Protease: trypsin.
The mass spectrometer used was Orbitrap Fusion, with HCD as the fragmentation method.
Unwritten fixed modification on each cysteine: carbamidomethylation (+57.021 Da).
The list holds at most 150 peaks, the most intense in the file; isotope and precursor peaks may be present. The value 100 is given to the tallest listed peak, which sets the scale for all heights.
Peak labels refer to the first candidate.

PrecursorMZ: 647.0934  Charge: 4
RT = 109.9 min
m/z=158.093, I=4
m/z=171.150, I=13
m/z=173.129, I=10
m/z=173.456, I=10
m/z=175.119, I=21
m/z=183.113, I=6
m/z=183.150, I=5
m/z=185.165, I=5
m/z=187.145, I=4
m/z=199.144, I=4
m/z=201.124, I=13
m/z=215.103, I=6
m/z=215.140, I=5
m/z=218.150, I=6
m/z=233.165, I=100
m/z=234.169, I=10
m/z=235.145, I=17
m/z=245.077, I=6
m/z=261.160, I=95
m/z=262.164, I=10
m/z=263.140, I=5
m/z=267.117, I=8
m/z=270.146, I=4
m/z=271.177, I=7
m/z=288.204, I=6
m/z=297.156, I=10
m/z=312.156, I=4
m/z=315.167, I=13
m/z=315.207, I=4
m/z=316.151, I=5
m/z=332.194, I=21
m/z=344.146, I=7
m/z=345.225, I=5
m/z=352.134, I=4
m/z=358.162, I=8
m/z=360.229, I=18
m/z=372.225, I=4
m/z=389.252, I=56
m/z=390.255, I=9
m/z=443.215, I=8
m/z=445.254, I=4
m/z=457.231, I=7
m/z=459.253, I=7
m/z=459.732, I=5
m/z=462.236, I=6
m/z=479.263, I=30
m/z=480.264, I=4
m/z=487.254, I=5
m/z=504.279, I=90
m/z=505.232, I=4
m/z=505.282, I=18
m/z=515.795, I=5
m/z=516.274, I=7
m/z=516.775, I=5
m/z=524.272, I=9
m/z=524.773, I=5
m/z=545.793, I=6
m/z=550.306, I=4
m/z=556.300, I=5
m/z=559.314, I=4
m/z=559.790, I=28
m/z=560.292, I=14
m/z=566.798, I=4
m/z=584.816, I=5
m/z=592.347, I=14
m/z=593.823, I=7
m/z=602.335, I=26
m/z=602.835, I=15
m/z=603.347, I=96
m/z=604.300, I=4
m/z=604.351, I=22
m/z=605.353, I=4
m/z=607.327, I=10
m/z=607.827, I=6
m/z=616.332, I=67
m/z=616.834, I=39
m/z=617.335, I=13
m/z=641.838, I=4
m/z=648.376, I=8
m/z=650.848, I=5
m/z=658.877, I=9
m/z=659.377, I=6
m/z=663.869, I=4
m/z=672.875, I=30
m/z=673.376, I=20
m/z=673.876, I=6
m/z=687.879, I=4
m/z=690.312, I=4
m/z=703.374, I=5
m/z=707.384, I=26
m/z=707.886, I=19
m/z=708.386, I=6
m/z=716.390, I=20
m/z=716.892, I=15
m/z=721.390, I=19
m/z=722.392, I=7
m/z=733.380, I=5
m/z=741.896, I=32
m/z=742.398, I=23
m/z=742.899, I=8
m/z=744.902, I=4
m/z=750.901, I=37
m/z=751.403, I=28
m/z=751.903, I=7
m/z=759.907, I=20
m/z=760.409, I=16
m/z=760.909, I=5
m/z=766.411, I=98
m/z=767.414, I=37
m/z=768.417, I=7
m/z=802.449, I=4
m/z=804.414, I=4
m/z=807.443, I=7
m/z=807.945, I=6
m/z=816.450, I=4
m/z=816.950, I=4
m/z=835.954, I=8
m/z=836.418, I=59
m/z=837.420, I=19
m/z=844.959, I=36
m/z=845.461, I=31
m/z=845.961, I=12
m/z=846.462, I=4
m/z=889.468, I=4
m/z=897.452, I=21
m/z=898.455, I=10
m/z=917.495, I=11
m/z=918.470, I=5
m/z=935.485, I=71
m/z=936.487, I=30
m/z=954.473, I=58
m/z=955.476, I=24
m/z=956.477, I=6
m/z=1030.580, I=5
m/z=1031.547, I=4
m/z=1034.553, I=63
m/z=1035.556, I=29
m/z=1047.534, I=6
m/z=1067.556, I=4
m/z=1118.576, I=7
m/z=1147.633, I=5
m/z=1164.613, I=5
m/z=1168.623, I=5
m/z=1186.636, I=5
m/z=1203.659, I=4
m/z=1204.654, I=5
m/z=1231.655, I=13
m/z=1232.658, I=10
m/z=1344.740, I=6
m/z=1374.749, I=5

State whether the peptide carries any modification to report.
No, there is none to report.

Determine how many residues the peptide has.
Residue count: 24.

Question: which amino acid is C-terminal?
Arginine, i.e. R.

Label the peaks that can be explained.
766.411,y6
603.347,y5
504.279,y4
616.332,b12^2+
954.473,y8
389.252,y3
616.834,b12^2+ 13C
767.414,y6 13C
750.901,b15-18^2+
844.959,b17^2+
845.461,b17^2+ 13C
672.875,b13^2+
559.790,b11^2+
751.403,b15-18^2+ 13C
707.384,b14-18^2+
955.476,y8 13C
604.351,y5 13C
897.452,y7
175.119,y1
759.907,b15^2+
673.376,b13^2+ 13C
716.390,b14^2+
707.886,b14-18^2+ 13C
505.282,y4 13C
235.145,int. YV-28
760.409,b15^2+ 13C
716.892,b14^2+ 13C
560.292,b11^2+ 13C
315.167,b3
617.335,b12^2+ 13C2
1231.655,b12
201.124,b2
845.961,b17^2+ 13C2
297.156,b3-18
607.327,b18^3+
1232.658,b12 13C
898.455,y7 13C
173.129,a2
524.272,b10^2+
390.255,y3 13C
835.954,b17-18^2+
768.417,y6 13C2
751.903,b15-18^2+ 13C2
1118.576,b11
271.177,y2-17
807.443,b16-18^2+
708.386,b14-18^2+ 13C2
1047.534,b10
956.477,y8 13C2
288.204,y2
807.945,b16-18^2+ 13C
673.876,b13^2+ 13C2
183.113,b2-18
1344.740,b13
215.103,int. VD
487.254,y4-17
215.140,int. TL
760.909,b15^2+ 13C2
263.140,int. YV
524.773,b10^2+ 13C
316.151,int. VDT
1204.654,a12 13C
804.414,b23^3+
816.450,b16^2+
605.353,y5 13C2
1203.659,a12
187.145,int. TL-28
158.093,y1-17
372.225,y3-17
846.462,b17^2+ 13C3
352.134,int. GMY
663.869,b13-18^2+
1067.556,y9
816.950,b16^2+ 13C

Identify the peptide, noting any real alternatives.
VTNPIGHRGDALISSLGMYVDTLR
Confidence: firm

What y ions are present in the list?
y1, y2, y3, y4, y5, y6, y7, y8 and y9.

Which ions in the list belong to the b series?
b2, b3, b10, b11, b12, b13, b14, b15, b16, b17, b18 and b23.

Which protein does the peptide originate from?
Fusobacterium outer membrane protein family (HMPREF0397_1154, D5RD69), residues 1467 to 1490.